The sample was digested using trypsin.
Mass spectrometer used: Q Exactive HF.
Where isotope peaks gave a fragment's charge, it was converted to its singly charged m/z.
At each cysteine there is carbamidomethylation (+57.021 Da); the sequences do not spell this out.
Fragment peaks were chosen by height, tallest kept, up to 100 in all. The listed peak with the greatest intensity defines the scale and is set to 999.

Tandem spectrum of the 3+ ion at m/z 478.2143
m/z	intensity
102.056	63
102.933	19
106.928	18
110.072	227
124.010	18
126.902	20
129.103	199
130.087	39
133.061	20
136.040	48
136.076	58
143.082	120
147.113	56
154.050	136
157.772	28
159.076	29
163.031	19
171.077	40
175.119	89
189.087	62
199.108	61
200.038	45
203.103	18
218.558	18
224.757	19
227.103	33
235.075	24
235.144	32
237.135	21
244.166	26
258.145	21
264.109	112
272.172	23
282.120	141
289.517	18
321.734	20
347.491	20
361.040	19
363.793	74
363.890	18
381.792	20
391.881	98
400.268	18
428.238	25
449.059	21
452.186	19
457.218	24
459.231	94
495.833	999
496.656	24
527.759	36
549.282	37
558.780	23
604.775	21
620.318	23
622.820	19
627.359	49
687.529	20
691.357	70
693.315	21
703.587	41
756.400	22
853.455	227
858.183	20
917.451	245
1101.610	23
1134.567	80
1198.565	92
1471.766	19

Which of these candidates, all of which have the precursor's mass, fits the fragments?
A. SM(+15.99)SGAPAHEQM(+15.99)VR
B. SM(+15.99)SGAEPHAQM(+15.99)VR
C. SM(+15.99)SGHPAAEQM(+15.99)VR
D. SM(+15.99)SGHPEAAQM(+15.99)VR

Candidate D.

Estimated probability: 99%
Fragment ions: {"imm. E": 102.056, "imm. H": 110.072, "b2-CH4SO": 171.077, "y1": 175.119, "b2": 235.075, "int SGH-H2O": 264.109, "int SGH": 282.120, "b5-CH4SO": 452.186, "y8 2+": 459.231, "y9 2+": 527.759, "y4": 549.282, "y5": 620.318, "y6-CH4SO": 627.359, "y6": 691.357, "y7-CH4SO": 756.400, "y8-CH4SO": 853.455, "y8": 917.451, "y11-CH4SO": 1134.567, "y11": 1198.565}